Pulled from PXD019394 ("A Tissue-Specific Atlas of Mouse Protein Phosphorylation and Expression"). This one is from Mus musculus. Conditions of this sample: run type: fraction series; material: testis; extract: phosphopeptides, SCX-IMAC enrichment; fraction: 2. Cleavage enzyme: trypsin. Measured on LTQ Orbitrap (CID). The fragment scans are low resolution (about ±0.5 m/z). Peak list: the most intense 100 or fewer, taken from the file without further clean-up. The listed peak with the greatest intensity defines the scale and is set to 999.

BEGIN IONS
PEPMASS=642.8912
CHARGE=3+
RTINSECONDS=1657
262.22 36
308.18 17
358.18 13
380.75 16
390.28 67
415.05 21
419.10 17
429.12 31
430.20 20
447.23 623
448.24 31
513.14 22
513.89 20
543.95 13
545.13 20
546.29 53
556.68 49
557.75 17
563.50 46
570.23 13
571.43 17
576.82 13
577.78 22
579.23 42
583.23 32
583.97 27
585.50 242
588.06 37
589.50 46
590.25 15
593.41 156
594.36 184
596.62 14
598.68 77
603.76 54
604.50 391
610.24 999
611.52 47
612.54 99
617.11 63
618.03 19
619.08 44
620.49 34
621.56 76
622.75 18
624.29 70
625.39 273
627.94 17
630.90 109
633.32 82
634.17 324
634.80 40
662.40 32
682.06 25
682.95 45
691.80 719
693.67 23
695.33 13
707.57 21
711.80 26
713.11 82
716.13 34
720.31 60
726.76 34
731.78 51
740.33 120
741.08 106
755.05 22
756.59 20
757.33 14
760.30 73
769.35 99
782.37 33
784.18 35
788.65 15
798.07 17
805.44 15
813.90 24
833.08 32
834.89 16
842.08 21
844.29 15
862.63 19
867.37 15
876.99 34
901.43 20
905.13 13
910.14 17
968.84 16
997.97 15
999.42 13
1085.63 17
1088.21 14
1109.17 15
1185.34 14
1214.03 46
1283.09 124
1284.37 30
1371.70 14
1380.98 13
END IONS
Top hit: LADDEGDS[Phospho]DSES[Phospho]VGQSR, possible; else LADDEGDSDS[Phospho]ES[Phospho]VGQSR, unlikely; else LADDEGDS[Phospho]DS[Phospho]ESVGQSR, unlikely
The peaks do not settle the modification site.
Measured neutral mass: 1925.652 Da
Assignments, taking the likeliest candidate: 610.24 = precursor-H3PO4+++; 447.23 = y4; 741.08 = b13++; 769.35 = b14++; 713.11 = y6; 390.28 = y3; 720.31 = b14-H3PO4++; 546.29 = y5; 262.22 = y2; 784.18 = b15-H3PO4++; 876.99 = b16++; 716.13 = b7; 583.23 = b6-H2O; 448.24 = y4 M+1; 429.12 = y4-H2O; 415.05 = b4